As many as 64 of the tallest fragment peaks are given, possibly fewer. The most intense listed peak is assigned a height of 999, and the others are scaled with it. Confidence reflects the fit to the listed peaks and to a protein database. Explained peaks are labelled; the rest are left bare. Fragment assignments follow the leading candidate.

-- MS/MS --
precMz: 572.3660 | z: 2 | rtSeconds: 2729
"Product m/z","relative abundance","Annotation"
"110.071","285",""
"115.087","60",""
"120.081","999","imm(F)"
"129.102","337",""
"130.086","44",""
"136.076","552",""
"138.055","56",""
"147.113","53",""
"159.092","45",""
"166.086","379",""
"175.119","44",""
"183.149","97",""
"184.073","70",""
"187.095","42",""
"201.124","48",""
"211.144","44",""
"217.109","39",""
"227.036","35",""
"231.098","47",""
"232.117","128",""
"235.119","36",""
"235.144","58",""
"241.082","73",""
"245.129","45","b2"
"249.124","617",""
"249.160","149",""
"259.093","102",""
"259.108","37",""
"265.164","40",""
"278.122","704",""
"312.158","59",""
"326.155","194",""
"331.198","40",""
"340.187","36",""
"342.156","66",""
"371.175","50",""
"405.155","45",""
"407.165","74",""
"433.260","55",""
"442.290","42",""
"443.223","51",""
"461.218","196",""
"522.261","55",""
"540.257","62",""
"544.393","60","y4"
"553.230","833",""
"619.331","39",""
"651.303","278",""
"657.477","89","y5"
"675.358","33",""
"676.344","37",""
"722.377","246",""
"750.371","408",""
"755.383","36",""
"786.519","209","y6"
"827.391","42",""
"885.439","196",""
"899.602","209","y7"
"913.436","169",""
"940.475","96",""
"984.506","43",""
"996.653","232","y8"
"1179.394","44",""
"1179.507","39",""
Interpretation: FPLELKKRL
Confidence in the match: confident
Calculated mass: 1142.7176 Da
Cleavages seen: 5 of 8
Order not fixed by the main ion series: K6-L9

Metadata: The origin of the sample is Homo sapiens. The sample: material: lung tumor tissue; clinical group: non-small cell lung carcinoma; extract: MHC class I immunoprecipitation (W6/32), eluted peptides. Enzyme: none (no digestion step). Instrument used: orbitrap.